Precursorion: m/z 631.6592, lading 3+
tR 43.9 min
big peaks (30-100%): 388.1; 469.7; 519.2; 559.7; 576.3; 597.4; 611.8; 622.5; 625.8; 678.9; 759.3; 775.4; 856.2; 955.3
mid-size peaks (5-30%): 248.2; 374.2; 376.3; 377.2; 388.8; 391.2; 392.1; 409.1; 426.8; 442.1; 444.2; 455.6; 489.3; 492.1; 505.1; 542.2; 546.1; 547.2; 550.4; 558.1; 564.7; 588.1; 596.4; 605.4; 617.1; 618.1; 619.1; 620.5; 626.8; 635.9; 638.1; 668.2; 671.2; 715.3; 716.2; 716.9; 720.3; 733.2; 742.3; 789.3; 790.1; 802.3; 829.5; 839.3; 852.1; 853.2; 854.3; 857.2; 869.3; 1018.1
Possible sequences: {"(tmt)-TFC(cam)HYVNAINTAPR": "99%"}
Modifications: a TMT 6/10/11-plex tag on the N-terminus and carbamidomethylation on C3
Chemical formula: C81[13C]4H130N23[15N]O23S
Backbone bonds with an ion: 8 of 13
Protein match: DENN domain-containing protein 5B (Dennd5b, A2RSQ0)
Protein positions: 1184-1197
Species: Mus musculus
Peak identities: 388.1 [b4++] | 444.2 [y4+] | 469.7 [b5++] | 519.2 [b6++] | 558.1 [y5+] | 559.7 [y10++] | 576.3 [b7++] | 611.8 [b8++] | 625.8 [parent-H2O+++] | 638.1 [b3+] | 668.2 [b9++] | 671.2 [y6+] | 742.3 [y7+] | 775.4 [b4+ or b11++] | 856.2 [y8+] | 857.2 [y8+ iso1] | 955.3 [y9+]

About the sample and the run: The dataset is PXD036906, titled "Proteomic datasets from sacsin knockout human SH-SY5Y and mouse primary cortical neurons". The analysed material came from Mus musculus. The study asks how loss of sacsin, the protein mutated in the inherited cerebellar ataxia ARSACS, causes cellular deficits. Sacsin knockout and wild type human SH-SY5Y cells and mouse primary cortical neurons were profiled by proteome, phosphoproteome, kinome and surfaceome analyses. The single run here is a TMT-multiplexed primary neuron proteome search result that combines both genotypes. For digestion, trypsin was used. The fragmentation method was CID. The fragment scans are low resolution (about ±0.5 m/z).